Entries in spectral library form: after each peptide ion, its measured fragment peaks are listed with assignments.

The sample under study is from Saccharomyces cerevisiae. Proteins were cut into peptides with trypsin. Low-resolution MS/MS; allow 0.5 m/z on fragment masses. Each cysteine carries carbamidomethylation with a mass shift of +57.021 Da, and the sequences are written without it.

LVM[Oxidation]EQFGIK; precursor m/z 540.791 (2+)
868.36:1.00 <y7>
482.38:0.99
721.32:0.62 <y6>
484.62:0.34 <y8(2+)>
511.73:0.32
479.87:0.31
362.80:0.27
403.05:0.27
395.38:0.25
504.53:0.24
512.38:0.24
346.46:0.24
494.12:0.24
496.32:0.24
617.77:0.23
406.03:0.23
509.06:0.22
716.13:0.22
580.83:0.21
432.33:0.21
510.50:0.20
423.36:0.19
232.81:0.18 <y4(2+)>
513.24:0.18
347.37:0.18
274.31:0.17
483.56:0.17
360.23:0.16 <b3>
487.20:0.16
354.27:0.15
555.27:0.15
523.51:0.15
377.28:0.15
325.74:0.15
837.78:0.14
279.29:0.14
335.55:0.14
420.35:0.13
439.31:0.13
435.51:0.13
Chance of being right: 85%

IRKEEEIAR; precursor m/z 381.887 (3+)
459.22:1.00
246.23:0.93 <y2>
488.27:0.58 <y4>
175.24:0.57 <y1>
464.68:0.56
553.29:0.53
286.69:0.52
253.22:0.47 <b2-17>
443.31:0.44
572.35:0.38
435.82:0.38
359.28:0.35 <y3>
341.33:0.33 <y3-18>
354.30:0.30
456.05:0.28
424.25:0.27
515.42:0.26
511.08:0.25
129.23:0.24
434.19:0.24
498.72:0.23
520.22:0.23
398.39:0.23 <b3>
306.06:0.23
270.23:0.23 <b2>
399.83:0.22
449.95:0.21 <b7(2+)>
344.50:0.21 <y8(3+)>
617.19:0.21
426.96:0.20
350.33:0.19
264.39:0.19 <b4(2+)>
255.40:0.19 <b4-18(2+)>
516.42:0.19
393.30:0.18 <b6(2+)>
277.81:0.18
310.63:0.18
244.17:0.18
554.36:0.17
287.32:0.17
Chance of being right: 99%